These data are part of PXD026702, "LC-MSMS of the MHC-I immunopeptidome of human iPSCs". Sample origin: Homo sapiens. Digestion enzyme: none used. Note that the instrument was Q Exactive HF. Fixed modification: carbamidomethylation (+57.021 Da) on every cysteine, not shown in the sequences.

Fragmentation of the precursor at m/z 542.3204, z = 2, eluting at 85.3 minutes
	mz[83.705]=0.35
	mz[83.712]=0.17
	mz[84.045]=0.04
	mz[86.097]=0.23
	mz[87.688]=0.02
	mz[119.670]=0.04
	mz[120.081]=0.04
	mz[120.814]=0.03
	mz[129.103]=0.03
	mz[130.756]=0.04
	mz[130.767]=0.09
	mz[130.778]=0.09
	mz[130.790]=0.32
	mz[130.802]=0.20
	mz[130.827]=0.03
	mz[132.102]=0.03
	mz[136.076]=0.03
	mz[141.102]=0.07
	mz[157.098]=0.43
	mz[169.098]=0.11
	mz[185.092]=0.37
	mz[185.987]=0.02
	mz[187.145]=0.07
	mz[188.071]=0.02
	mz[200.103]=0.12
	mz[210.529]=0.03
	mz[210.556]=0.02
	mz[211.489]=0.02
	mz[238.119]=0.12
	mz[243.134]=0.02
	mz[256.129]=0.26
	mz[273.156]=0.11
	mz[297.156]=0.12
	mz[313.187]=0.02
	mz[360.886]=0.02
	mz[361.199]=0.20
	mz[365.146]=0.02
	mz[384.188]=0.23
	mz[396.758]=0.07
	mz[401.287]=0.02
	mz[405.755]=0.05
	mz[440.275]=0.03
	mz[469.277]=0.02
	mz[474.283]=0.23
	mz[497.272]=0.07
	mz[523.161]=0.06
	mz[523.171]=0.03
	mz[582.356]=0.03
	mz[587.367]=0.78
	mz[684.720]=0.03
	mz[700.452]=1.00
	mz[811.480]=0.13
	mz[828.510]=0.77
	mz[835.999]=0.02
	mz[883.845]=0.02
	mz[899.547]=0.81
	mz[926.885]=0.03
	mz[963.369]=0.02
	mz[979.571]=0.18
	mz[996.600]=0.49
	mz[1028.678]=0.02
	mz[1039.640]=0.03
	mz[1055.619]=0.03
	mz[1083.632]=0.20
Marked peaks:
immonium Q-NH3	84.045
immonium L/I	86.097
internal-PA-CO	141.102
a2	157.098
internal-PA	169.098
b2	185.092
internal-AQ	200.103
b3-H2O	238.119
b3	256.129
internal-PAQ	297.156
internal-AQI	313.187
y2	361.199
b4	384.188
b8++	440.275
a5	469.277
y3	474.283
b5	497.272
y4	587.367
y5	700.452
y6-NH3	811.480
y6	828.510
y7	899.547
y8-NH3	979.571
y8	996.600
p	1083.632
Best candidate: SPAQILLRW
Confidence: 99%
Modified residues: none; Formula: C51H82N14O12; Theoretical neutral mass: 1082.6237 Da; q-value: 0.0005; Protein match: Aldo-keto reductase family 1 member A1 (AKR1A1, P14550); Organism: Homo sapiens